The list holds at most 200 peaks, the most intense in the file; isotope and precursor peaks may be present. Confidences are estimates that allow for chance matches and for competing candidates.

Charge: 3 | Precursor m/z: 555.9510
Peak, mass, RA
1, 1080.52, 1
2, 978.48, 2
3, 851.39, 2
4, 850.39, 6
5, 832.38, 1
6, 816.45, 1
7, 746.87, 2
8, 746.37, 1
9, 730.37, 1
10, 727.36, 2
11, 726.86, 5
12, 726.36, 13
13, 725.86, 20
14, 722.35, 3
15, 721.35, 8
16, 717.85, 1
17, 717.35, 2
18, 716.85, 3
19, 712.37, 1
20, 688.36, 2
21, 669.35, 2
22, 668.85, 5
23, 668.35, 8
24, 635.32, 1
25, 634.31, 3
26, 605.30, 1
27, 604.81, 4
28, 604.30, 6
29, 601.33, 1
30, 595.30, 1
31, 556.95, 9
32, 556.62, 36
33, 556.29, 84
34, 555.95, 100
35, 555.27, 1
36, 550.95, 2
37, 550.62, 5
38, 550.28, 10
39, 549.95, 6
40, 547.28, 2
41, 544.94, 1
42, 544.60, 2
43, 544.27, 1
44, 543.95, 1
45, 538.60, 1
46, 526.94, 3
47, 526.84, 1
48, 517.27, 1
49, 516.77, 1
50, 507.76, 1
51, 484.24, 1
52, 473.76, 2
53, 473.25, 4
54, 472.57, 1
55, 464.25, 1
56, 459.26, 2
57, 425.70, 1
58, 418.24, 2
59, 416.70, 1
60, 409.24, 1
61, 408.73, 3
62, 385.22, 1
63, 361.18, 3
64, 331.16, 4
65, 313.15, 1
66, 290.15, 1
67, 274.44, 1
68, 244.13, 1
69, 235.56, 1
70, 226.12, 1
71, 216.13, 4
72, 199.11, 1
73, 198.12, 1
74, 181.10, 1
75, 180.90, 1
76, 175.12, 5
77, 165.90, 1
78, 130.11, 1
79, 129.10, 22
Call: SKDKGATKESSEKDR
Posterior probability: 99%
Mods: none | Elemental formula: C66H116N22O28 | Matched intensity: 90% | Bond coverage: 12 of 14 | From protein: RNA-binding protein with serine-rich domain 1 (RNPS1, Q15287) | Location: 43-57 | Taxon: Homo sapiens | Precursor neutral mass: 1664.831 Da | Stretches of unproven order: G5-T7
Marked peaks:
mz,ion
175.12,y1 +R
290.15,y2 +D
418.24,y3 +K
547.28,y4 +E
634.31,y5 +S
721.35,y6 +S
361.18,y6^2
850.39,y7 +E
425.70,y7^2
978.48,y8 +K
604.30,y11^2 +GAT
668.35,y12^2 +K
725.86,y13^2 +D
484.24,y13^3
526.94,y14^3 +K
216.13,b2 +SK
331.16,b3 +D
459.26,b4 +K
688.36,b7 +GAT
816.45,b8 +K
408.73,b8^2
473.25,b9^2 +E
516.77,b10^2 +S
746.37,b14^2
832.38,y7-H2O
416.70,y7-H2O^2
595.30,y11-H2O^2
716.85,y13-H2O^2
198.12,b2-H2O
199.11,b2-NH3
313.15,b3-H2O
464.25,b9-H2O^2
507.76,b10-H2O^2
549.95,precursor-H2O^3
550.28,precursor-NH3^3
555.95,precursor^3
244.13,int(KD)
409.24,b8^2 13C
473.76,b9^2 13C
517.27,b10^2 13C
550.62,precursor-NH3^3 13C
550.95,precursor-NH3^3 13C2
556.29,precursor^3 13C
556.62,precursor^3 13C2
556.95,precursor^3 13C3
635.32,y5 13C
668.85,y12^2 13C
669.35,y12^2 13C2
722.35,y6 13C
726.36,y13^2 13C
726.86,y13^2 13C2
727.36,y13^2 13C3
746.87,b14^2 13C
851.39,y7 13C

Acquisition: This sample is of Homo sapiens origin. The sample: strain: HCC1143; material: cells; extract: HLA class I bound peptides (immunoprecipitation); method: Q Exactive. Fragmentation type: HCD.